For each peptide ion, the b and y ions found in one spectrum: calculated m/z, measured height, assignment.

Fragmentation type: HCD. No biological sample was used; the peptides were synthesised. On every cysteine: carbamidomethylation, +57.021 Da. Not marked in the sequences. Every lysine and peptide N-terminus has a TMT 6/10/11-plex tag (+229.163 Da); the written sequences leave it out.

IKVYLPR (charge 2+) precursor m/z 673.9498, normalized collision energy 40
• [175.1190,6602] (y1)
• [272.1717,3899] (y2)
• [343.2543,2600] (b1)
• [385.2558,1100] (y3)
• [481.8256,10000] (b4^2)
• [502.8264,400] (y6^2)
• [538.3676,4800] (b5^2)
• [548.3191,1000] (y4)
• [647.3875,1000] (y5)
• [700.5121,2800] (b2)
• [799.5806,2200] (b3)
• [962.6439,3899] (b4)
• [1004.6454,1500] (y6)
• [1075.7280,1801] (b5)
• [1172.7808,2500] (b6)

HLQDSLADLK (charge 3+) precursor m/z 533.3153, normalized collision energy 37
• [184.1182,200] (b1^2)
• [240.6602,300] (b2^2)
• [245.1835,200] (y2^2)
• [304.6895,4700] (b3^2)
• [362.2030,9800] (b4^2)
• [367.2291,6401] (b1)
• [376.2757,8799] (y1)
• [405.7190,7900] (b5^2)
• [462.2610,500] (b6^2)
• [480.3132,5098] (b2)
• [489.3598,10000] (y2)
• [555.2931,500] (b8^2)
• [604.3867,8701] (y3)
• [608.3718,1899] (b3)
• [675.4238,8999] (y4)
• [723.3987,3401] (b4)
• [788.5079,1000] (y5)
• [810.4307,4199] (b5)
• [875.5400,400] (y6)
• [923.5148,500] (b6)
• [990.5669,400] (y7)
• [1109.5789,500] (b8)

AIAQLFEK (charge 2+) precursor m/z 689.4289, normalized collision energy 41
• [301.2073,10000] (b1)
• [376.2757,5200] (y1)
• [414.2914,6099] (b2)
• [485.3285,4800] (b3)
• [505.3183,2800] (y2)
• [613.3871,8101] (b4)
• [652.3867,4600] (y3)
• [726.4711,3601] (b5)
• [765.4708,2900] (y4)
• [873.5396,1300] (b6)
• [893.5294,1400] (y5)
• [964.5665,3000] (y6)
• [1002.5822,1200] (b7)
• [1077.6505,1200] (y7)

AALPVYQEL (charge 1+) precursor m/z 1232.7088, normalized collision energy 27
• [301.2073,800] (b1)
• [372.2444,2600] (b2)
• [389.2031,200] (y3)
• [485.3285,10000] (b3)
• [552.2664,300] (y4)
• [582.3813,500] (b4)
• [681.4497,3999] (b5)
• [748.3876,3701] (y6)
• [844.5130,2900] (b6)
• [861.4716,700] (y7)
• [932.5088,200] (y8)
• [972.5716,2200] (b7)
• [1101.6141,2800] (b8)

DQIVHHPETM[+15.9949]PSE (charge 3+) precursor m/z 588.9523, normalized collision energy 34
• [148.0604,2400] (y1)
• [235.0925,3201] (y2)
• [332.1452,9199] (y3)
• [345.1971,1200] (b1)
• [411.7372,2400] (b5^2)
• [473.2557,2534] (b2)
• [480.2667,9600] (b6^2)
• [528.7930,1200] (b7^2)
• [586.3398,3733] (b3)
• [593.3143,5469] (b8^2)
• [643.8382,6934] (b9^2)
• [685.4082,5732] (b4)
• [717.3559,10000] (b10^2)
• [806.3237,133] (y7)
• [809.3983,267] (b12^2)
• [822.4671,9731] (b5)
• [959.5260,4666] (b6)